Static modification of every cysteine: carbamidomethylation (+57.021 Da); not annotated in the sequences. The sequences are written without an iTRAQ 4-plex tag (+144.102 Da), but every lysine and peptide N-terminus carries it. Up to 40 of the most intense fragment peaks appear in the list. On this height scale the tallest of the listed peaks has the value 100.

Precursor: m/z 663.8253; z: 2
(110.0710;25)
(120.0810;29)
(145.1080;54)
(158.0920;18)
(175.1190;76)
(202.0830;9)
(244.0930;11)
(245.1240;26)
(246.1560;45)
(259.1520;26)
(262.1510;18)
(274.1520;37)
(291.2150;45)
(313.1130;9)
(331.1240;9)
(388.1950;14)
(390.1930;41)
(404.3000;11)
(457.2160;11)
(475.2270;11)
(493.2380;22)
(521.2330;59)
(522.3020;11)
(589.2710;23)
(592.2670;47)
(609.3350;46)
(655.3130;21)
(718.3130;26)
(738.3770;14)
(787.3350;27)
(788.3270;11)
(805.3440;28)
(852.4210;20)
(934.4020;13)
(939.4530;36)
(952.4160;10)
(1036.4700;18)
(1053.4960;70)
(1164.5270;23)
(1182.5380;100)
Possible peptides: {"ENSNESFISR": "99%"}
Monoisotopic mass: 1325.6333 Da
Intensity explained: 64%
Cleavages seen: 9 of 9
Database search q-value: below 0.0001
From protein: Rabankyrin-5 (Ankfy1, Q810B6)
Position in protein: 44-53
Taxon: Mus musculus
Neutral mass: 1325.636 Da
Order not shown by the fragments: none
Fragment ions:
(110.0710;25) "?"
(120.0810;29) "immonium F"
(145.1080;54) "whole tag"
(158.0920;18) "y1-NH3"
(175.1190;76) "y1"
(202.0830;9) "int NS"
(244.0930;11) "int NE"
(245.1240;26) "y2-NH3"
(246.1560;45) "a1"
(259.1520;26) "?"
(262.1510;18) "y2"
(274.1520;37) "b1"
(291.2150;45) "?"
(313.1130;9) "int SNE-H2O"
(331.1240;9) "int SNE"
(388.1950;14) "b2"
(390.1930;41) "?"
(404.3000;11) "?"
(457.2160;11) "b3-H2O"
(475.2270;11) "b3"
(493.2380;22) "?"
(521.2330;59) "?"
(522.3020;11) "y4"
(589.2710;23) "b4"
(592.2670;47) "?"
(609.3350;46) "y5"
(655.3130;21) "precursor-NH3++"
(718.3130;26) "b5"
(738.3770;14) "y6"
(787.3350;27) "b6-H2O"
(788.3270;11) "?"
(805.3440;28) "b6"
(852.4210;20) "y7"
(934.4020;13) "b7-H2O"
(939.4530;36) "y8"
(952.4160;10) "b7"
(1036.4700;18) "y9-NH3"
(1053.4960;70) "y9"
(1164.5270;23) "?"
(1182.5380;100) "?"

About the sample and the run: Sample organism: Mus musculus. Sample details: material: sperm; itraq mix: Cmtm4 knockout and wild type. Digestion enzyme: trypsin. Analysis was carried out on Q Exactive.